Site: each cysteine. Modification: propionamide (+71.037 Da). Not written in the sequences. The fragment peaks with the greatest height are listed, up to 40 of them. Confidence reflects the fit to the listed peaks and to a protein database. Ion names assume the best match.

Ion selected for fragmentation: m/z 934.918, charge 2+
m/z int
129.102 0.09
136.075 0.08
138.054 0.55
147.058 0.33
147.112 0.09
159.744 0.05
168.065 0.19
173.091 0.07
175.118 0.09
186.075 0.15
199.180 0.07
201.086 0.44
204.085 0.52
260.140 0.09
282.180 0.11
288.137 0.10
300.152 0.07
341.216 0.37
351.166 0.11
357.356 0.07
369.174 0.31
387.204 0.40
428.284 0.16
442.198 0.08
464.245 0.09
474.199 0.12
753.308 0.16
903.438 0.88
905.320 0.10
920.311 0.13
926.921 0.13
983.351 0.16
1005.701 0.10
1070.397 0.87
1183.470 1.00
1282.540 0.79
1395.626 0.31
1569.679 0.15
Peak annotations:
147.11  y1 +K
753.31  y6
983.35  y8 +DD
1070.40  y9 +S
1183.47  y10 +L
1282.54  y11 +V
1395.63  y12 +I
1569.68  y13 +C
201.09  b2 +EA
300.15  b3 +V
474.20  b4 +C
129.10  y1-18
173.09  a2
260.14  internal CI-28
288.14  internal CI
387.20  internal VCI
Assignment: EAVCIVLSDDTCSDEK
Est. probability: 99%
PTMs: only the fixed ones; Chemical formula: C75H125N19O32S2; Matched intensity: 51%; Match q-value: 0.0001; Protein: Transitional endoplasmic reticulum ATPase (VCP, P55072); Protein positions: 66-81; Protein's organism: Homo sapiens; Precursor neutral mass: 1867.821 Da

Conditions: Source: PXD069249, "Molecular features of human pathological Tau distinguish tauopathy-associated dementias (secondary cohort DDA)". The biological material was derived from Homo sapiens. Conditions of this sample: material: brain tissue, Brodmann area 39; extract: sarkosyl-insoluble fraction; clinical group: Pick's disease. Cleaved with trypsin. The measurements used Q Exactive HF as the mass spectrometer and HCD for fragmentation.